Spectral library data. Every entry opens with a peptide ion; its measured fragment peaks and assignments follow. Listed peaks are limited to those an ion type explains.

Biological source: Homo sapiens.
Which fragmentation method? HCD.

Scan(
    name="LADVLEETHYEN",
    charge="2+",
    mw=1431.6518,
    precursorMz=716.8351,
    mzs=[110.072,133.061,136.076,157.134,185.129,187.072,187.108,213.161,215.104,239.115,243.135,244.093,273.134,286.141,293.114,300.156,301.130,328.188,350.148,368.160,371.230,399.226,402.179,412.162,425.167,430.171,457.232,484.315,497.201,512.308,531.223,545.200,562.227,641.353,646.251,663.276,792.318,903.357,921.362,990.486,1016.430,1017.419,1034.446,1116.488,1133.515,1171.569,1230.539,1231.506,1248.543,1300.614,1319.585],
    intensities=[6.8,12.1,2.5,34.0,35.5,2.3,23.5,4.2,8.9,6.9,4.3,6.6,3.1,14.3,6.0,100.0,8.2,8.2,2.9,5.2,39.0,23.6,5.7,2.5,4.0,3.6,2.2,5.6,9.7,5.8,9.3,3.5,23.7,2.5,2.6,16.7,18.0,15.5,33.0,2.8,4.5,8.9,43.7,11.7,8.6,2.6,3.6,3.8,18.9,5.7,9.2],
    label=["immonium H","y1+","immonium Y","a2+","b2+","int. AD","int. DV-CO","int. VL","int. DV","int. TH","int. LE","y2-H2O+","int. HY-CO","int. ADV","int. YE","b3+","int. HY","int. DVL","int. ETH-H2O","int. ETH","a4+","b4+","int. THY","int. HYE-H2O","y3+","int. HYE","int. DVLE","a5+","int. EETH","b5+","int. ETHY","y4-NH3+","y4+","b6+","y5-NH3+","y5+","y6+","y7-H2O+","y7+","b9-H2O+","y8-H2O+","y8-NH3+","y8+","y9-NH3+","y9+","b10+","y10-H2O+","y10-NH3+","y10+","b11+","y11+"]
)
Confidence: 99%